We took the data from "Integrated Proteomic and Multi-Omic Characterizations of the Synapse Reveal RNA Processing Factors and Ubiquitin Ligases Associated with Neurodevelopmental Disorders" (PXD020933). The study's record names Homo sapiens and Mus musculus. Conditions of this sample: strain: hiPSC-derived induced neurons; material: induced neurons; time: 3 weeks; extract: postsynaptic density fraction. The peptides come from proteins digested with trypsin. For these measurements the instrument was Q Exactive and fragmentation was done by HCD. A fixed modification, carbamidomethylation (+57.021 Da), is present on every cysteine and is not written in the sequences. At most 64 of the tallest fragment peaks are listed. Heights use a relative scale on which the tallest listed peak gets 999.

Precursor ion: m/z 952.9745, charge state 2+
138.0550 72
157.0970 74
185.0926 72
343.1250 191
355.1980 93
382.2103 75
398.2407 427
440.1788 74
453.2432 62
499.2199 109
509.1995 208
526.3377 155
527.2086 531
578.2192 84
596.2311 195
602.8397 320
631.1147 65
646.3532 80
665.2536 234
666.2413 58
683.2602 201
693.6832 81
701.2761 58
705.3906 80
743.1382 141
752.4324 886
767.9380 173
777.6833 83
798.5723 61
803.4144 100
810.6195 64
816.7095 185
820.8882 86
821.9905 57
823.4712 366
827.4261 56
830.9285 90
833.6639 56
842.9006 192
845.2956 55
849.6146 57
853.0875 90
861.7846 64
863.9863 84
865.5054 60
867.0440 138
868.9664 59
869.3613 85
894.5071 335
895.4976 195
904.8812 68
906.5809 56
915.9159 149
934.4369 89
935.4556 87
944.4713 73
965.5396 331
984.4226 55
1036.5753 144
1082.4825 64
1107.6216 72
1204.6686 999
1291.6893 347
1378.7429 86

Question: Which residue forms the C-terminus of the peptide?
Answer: Residue: lysine (K).

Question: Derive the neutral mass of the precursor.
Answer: 1903.934 Da, i.e. (m/z − 1.00728) × 2.

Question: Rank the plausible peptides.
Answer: (pyro)-QSSGPSSSPAAAAAPEKPGPK
Estimated probability: 99%
Competing matches: none in contention

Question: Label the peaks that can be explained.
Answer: internal PS-CO = 157.0970 | internal PS = 185.0926 | b4 = 343.1250 | internal PEK = 355.1980 | internal PAAAA = 382.2103 | y4 = 398.2407 | b5 = 440.1788 | internal PAAAAA = 453.2432 | a6 = 499.2199 | b6-H2O = 509.1995 | y5 = 526.3377 | b6 = 527.2086 | b7-H2O = 596.2311 | y13²⁺ = 602.8397 | y14²⁺ = 646.3532 | b8-H2O = 683.2602 | b8 = 701.2761 | y7 = 752.4324 | y8 = 823.4712 | b10 = 869.3613 | y9 = 894.5071 | prec-NH3²⁺ = 944.4713 | y10 = 965.5396 | y11 = 1036.5753 | b13 = 1082.4825 | y12 = 1107.6216 | y13 = 1204.6686 | y14 = 1291.6893 | y15 = 1378.7429